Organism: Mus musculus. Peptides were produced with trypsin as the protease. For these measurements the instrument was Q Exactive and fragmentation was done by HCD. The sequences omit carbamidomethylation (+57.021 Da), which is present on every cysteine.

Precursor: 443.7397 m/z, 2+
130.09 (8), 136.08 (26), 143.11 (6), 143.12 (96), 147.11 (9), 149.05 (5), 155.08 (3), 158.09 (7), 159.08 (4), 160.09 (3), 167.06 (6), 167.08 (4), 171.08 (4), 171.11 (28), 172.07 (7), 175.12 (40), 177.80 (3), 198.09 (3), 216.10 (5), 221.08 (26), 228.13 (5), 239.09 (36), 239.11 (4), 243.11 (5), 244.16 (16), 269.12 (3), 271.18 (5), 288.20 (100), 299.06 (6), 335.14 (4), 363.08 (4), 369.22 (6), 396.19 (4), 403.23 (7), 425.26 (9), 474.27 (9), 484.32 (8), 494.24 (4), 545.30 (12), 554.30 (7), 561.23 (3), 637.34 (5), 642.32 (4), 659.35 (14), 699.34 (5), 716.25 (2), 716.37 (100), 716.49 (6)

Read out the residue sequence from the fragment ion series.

Taking the precursor at m/z 443.7397 with its charge of 2+, we get a neutral mass of 885.465 Da.

y series | from C-terminus | start H2O + H+ (19.018):
y1 175.12: +156.10 = R
y2 288.20: +113.08 = L/I
y3 403.23: +115.03 = D
y4 474.27: +71.04 = A
y5 545.30: +71.03 = A
y6 659.35: +114.05 = N
y7 716.37: +57.02 = G
The gap from the last y ion to the whole peptide (MH+) is 170.10, which corresponds to a gap that may be A + V, or G + L/I (this step gives no order)

b-ion ladder, read starting at the N-terminus, from a single proton (1.007):
b2 171.11: +170.10 = a gap that may be A + V, or G + L/I (this step gives no order)
b3 228.13: +57.02 = G

What the steps support is [gap 170.10]GNAADLR; they leave the rest open. I and L are not distinguished.

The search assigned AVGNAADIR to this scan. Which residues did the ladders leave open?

Gap 170.10 -> AV (170.106)
The peptide's calculated mass is 885.467 Da.

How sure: near certain
Fragment assignments:
288.20 y2
716.37 y7
143.12 a2
175.12 y1
171.11 b2
659.35 y6
545.30 y5
474.27 y4
403.23 y3
158.09 y1-NH3
172.07 internal GN
699.34 y7-NH3
228.13 b3
271.18 y2-NH3
243.11 internal GNA
396.19 b5-NH3
642.32 y6-NH3